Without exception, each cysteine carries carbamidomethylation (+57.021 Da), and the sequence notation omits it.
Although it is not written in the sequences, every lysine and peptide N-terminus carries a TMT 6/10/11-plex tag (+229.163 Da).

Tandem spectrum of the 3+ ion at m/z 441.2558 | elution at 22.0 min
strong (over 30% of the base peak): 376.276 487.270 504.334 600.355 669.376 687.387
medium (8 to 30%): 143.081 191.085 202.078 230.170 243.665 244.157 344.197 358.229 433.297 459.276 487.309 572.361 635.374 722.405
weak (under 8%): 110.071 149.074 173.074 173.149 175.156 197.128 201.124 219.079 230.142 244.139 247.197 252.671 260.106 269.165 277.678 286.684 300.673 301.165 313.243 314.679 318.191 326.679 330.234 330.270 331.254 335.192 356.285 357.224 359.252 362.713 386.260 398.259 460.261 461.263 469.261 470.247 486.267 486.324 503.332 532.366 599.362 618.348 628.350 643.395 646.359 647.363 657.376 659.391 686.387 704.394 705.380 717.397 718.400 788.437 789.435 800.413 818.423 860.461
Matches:
  QEISMQK, almost certain
Modified residues: only the fixed ones | Formula: C51[13C]8H102N12[15N]2O17S | Calculated monoisotopic mass: 1320.7477 Da | Protein: Ketoacyl-ACP synthase III (EU348_10565, A0A411DMQ1) | Location: 27-33 | Order not shown by the fragments: none
Fragment ions:
- int SM-CO, 191.09
- int IS, 201.12
- int SM, 219.08
- intact tag, 230.17
- y2-NH3^2, 244.16
- y2^2, 252.67
- int MQ, 260.11
- y3^2, 318.19
- a1, 330.23
- b1, 358.23
- y1-NH3, 359.25
- y1, 376.28
- a2, 459.28
- b2-H2O, 469.26
- b2-NH3, 470.25
- y2-H2O, 486.32
- b2, 487.27
- y2-NH3, 487.31
- y2, 504.33
- a3, 572.36
- b3, 600.36
- y3-NH3, 618.35
- y3, 635.37
- a4, 659.39
- b4-H2O, 669.38
- b4, 687.39
- y4-H2O, 704.39
- y4-NH3, 705.38
- y4, 722.41
- b5-H2O, 800.41
- b5, 818.42

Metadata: Species of origin: Chryseobacterium sp. P567. Sample details: strain: WX1; material: cells; time: 24 h; medium: doxycycline degradation medium. Proteins were digested with trypsin. Mass spectrometer Orbitrap Exploris 480, fragmentation HCD.